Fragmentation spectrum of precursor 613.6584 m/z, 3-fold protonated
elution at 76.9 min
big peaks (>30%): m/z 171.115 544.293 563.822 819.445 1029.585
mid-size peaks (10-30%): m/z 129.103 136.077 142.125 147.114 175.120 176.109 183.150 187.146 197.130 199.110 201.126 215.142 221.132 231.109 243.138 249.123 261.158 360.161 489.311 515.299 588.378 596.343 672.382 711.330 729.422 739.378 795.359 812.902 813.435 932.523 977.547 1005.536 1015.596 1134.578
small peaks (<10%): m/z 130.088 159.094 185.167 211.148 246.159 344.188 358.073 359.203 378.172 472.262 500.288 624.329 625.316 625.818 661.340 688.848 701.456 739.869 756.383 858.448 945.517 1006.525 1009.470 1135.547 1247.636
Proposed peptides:
- APPVDDAEVDELVLQTK - fairly confident
Modified residues: none; Molecular formula: C80H131N19O30; Theoretical neutral mass: 1837.9309 Da; Precursor mass error: +12.2 ppm; Explained intensity: 12%; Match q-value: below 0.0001; Observed mass: 1837.953 Da
Annotated peaks: 129.103: y1-H2O, 588.378: y5, 795.359: b8, 147.114: y1, 489.311: y4, 945.517: y8, 701.456: y6, 1009.470: b10, 130.088: y1-NH3, 359.203: y3-NH3

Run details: Organism(s): Homo sapiens. Recorded for this sample: strain: HK-2; material: cells. Proteolytic enzyme: trypsin. Mass spectrometer Q Exactive, fragmentation HCD.